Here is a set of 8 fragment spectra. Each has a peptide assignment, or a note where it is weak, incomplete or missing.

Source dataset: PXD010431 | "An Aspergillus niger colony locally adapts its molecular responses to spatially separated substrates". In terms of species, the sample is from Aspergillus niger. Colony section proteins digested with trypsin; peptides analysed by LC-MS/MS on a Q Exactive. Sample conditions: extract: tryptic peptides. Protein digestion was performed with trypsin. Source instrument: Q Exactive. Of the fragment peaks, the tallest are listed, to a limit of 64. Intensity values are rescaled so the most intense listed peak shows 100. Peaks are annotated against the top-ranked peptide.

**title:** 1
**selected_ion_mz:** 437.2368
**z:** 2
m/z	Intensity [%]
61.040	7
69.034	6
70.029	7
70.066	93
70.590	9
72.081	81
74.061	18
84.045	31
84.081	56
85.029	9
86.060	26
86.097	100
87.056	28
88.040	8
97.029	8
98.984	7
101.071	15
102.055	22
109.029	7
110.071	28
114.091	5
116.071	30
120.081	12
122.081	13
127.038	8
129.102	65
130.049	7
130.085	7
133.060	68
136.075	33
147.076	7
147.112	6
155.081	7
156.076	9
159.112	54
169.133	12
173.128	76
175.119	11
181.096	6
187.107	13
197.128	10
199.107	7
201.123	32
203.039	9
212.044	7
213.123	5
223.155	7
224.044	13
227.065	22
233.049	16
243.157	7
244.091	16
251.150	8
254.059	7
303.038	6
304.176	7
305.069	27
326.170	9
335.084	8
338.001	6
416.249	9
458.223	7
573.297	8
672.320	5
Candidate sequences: unassigned

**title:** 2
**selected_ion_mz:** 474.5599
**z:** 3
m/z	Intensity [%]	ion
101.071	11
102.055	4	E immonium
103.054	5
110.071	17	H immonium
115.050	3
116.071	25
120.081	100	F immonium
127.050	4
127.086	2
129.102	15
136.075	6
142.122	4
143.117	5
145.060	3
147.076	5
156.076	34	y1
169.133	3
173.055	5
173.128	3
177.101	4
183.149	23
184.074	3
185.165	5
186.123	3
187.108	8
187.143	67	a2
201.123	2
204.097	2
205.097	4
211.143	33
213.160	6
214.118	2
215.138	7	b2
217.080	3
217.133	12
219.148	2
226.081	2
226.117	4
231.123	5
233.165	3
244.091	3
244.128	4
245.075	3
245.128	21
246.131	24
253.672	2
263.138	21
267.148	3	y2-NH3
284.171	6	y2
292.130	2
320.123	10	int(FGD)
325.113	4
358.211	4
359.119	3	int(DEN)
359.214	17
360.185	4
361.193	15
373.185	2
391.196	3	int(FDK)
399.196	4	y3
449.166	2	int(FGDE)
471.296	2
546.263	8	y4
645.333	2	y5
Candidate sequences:
#1 TLFGDENVFDKH, probability 0.80

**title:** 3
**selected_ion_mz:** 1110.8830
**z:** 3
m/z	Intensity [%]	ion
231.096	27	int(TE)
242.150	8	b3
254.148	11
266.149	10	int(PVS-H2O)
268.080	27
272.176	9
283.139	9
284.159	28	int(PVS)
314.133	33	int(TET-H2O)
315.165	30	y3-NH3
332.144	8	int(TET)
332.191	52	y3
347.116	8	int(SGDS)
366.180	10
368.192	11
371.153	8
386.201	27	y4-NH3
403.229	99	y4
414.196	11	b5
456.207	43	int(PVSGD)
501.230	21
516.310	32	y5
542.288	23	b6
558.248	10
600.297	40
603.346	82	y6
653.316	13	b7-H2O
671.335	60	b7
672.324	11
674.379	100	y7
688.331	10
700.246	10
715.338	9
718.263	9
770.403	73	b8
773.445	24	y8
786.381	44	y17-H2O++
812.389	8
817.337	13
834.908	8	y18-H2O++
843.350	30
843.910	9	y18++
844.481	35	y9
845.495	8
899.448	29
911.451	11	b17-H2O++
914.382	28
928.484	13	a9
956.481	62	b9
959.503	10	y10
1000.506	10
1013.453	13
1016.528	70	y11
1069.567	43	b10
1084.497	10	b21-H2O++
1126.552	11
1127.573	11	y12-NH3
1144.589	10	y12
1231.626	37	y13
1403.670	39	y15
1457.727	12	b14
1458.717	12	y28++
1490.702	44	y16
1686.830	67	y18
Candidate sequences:
#1 AVAGDKEVWITETGWPVSGDSQGDAVASIANAK isolated at M+1, probability 0.99

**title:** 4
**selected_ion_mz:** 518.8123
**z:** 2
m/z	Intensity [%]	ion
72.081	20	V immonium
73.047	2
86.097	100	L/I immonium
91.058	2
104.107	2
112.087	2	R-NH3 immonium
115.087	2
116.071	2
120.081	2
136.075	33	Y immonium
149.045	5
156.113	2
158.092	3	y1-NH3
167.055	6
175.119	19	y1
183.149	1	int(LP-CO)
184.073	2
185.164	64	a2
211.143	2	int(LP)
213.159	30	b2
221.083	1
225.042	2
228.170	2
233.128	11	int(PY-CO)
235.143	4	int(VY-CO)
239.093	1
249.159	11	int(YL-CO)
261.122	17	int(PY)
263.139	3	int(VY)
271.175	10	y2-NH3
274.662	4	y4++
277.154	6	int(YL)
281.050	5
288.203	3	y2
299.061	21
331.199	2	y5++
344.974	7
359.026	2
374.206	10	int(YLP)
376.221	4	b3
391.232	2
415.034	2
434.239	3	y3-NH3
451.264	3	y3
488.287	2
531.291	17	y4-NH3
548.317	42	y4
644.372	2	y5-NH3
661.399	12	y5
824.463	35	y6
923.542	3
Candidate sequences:
#1 IVYLPYLR, probability 0.99

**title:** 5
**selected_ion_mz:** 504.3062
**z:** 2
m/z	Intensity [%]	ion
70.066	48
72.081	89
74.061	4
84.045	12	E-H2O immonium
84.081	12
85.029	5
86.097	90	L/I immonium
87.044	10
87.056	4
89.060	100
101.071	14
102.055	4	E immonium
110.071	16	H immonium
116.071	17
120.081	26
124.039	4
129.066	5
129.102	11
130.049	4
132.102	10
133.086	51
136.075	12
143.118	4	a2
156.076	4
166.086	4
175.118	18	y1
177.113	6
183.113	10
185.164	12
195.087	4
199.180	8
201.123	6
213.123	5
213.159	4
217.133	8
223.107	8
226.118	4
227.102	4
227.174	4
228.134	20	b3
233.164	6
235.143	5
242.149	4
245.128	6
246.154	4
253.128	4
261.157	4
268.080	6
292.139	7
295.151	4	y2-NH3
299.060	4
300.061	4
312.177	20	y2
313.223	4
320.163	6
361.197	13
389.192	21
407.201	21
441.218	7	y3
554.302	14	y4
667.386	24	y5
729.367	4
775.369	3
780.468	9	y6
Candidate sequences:
#1 GIGLILEHR, probability 0.99

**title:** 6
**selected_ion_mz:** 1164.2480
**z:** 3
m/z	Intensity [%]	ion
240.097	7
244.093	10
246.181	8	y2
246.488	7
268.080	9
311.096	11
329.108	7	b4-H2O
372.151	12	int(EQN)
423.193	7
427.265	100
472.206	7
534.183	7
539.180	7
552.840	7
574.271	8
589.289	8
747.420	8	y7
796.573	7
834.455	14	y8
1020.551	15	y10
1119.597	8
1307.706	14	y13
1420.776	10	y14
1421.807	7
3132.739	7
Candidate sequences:
#1 DGSSVGPEDATIIDIEQNEVLTSVSVSSSEVVVK isolated at M+1, probability 0.50
#2 DGSSVGPEDATIIDIEQN(deam)EVLTSVSVSSSEVVVK, probability 0.05

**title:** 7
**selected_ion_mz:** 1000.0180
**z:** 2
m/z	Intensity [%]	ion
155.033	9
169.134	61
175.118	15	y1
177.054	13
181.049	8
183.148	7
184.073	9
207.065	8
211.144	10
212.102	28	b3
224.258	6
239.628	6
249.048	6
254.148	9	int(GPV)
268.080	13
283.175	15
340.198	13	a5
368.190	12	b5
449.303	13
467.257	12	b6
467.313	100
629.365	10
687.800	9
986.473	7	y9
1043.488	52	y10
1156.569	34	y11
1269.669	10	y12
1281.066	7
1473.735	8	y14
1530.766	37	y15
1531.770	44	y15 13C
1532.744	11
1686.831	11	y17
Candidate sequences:
#1 GGPVGVGGFLIGGGNTFYTAR isolated at M+2, probability 0.99

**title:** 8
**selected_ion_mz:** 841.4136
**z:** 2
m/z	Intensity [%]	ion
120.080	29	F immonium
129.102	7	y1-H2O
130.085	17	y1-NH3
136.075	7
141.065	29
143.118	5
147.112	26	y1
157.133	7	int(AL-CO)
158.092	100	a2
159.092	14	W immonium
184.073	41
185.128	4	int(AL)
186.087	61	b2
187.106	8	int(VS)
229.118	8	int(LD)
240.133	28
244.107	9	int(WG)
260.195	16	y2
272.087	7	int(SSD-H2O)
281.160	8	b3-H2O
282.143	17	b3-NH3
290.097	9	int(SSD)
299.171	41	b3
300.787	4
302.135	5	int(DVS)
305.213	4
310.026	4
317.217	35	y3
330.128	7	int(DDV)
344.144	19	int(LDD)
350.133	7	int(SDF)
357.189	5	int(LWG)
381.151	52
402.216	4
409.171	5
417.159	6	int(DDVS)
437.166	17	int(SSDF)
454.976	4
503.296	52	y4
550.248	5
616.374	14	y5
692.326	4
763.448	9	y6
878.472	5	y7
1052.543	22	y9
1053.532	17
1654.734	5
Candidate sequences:
#1 NALDDVSSDFLWGLK isolated at M+2, probability 0.99